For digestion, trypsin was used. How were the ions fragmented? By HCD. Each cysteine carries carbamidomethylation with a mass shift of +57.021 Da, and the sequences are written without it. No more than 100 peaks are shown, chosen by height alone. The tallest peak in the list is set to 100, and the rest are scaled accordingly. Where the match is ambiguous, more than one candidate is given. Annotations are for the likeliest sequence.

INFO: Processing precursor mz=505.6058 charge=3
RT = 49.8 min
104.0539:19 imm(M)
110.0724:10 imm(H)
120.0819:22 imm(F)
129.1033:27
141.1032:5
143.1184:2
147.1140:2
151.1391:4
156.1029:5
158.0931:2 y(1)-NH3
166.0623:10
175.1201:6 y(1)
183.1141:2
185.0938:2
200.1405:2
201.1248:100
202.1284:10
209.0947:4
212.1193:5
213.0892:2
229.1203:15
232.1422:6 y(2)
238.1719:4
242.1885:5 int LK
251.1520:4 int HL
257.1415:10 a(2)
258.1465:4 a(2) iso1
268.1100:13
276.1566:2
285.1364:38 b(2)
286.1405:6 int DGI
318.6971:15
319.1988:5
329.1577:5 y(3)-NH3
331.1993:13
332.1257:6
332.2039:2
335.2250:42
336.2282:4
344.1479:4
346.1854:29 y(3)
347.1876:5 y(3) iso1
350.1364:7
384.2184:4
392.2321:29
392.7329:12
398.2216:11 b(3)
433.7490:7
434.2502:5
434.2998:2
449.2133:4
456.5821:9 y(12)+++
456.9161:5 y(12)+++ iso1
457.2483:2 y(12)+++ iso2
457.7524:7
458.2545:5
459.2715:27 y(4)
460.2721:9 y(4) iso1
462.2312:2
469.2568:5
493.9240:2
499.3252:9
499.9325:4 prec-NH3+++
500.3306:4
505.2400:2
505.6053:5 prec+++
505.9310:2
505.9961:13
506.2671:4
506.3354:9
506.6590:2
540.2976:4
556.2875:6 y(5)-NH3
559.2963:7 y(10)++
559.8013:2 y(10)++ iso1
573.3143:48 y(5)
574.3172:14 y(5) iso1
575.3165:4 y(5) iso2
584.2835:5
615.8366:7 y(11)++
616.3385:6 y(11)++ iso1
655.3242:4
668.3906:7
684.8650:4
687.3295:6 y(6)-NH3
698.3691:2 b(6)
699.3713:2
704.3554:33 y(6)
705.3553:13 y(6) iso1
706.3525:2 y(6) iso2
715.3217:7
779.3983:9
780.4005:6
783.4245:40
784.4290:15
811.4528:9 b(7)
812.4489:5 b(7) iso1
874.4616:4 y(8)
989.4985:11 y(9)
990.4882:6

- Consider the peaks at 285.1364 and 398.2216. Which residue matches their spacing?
  Here the gap is 113.0852, a match for leucine or isoleucine (L/I) with its residue mass of 113.0841.

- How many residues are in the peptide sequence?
  Residue count: 13.

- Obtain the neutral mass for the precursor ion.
  It is 1513.796 Da, since (m/z − 1.00728) × 3 gives that value.

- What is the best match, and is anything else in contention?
  FHLKDGIMNLNGR
ID confidence: 0.99